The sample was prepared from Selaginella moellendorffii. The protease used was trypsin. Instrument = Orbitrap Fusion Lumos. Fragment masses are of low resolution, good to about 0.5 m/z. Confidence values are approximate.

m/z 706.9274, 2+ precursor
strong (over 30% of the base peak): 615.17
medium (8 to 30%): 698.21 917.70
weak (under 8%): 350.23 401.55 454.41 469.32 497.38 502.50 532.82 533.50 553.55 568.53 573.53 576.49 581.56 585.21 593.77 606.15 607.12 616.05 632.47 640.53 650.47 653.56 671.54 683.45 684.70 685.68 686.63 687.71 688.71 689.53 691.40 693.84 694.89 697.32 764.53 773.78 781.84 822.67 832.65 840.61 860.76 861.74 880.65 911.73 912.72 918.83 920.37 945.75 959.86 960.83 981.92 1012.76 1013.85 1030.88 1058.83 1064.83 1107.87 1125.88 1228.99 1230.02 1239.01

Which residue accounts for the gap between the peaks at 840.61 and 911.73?
Observed 71.12, residue mass 71.04, matched to alanine (A).

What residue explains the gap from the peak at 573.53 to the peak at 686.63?
The difference is 113.10, which corresponds to leucine or isoleucine (L/I), residue mass 113.08.

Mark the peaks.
{"y4": 502.50, "y5": 573.53, "y6": 686.63, "y7": 773.78, "y8": 860.76, "y9": 959.86, "y12": 1228.99, "y12^2+": 615.17, "b6": 553.55, "b7": 640.53, "b9": 840.61, "b10": 911.73, "prec-H2O^2+": 698.21, "y8 isotope": 861.74, "b10 isotope": 912.72, "y9 isotope": 960.83, "y12 isotope": 1230.02}

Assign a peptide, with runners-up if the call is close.
AIPTAVSSLATLLR
Confidence: almost certain

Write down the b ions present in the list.
b6, b7, b9 and b10.

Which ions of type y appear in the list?
y4, y5, y6, y7, y8, y9 and y12.

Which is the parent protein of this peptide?
V-type proton ATPase subunit H (SELMODRAFT_444469, D8SAT3), residues 180 to 193; it is shared, with other genes numbering 1.

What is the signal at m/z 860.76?
For m/z 860.76, the assignment is y8: the last 8 residues (SSLATLLR), charge 1+.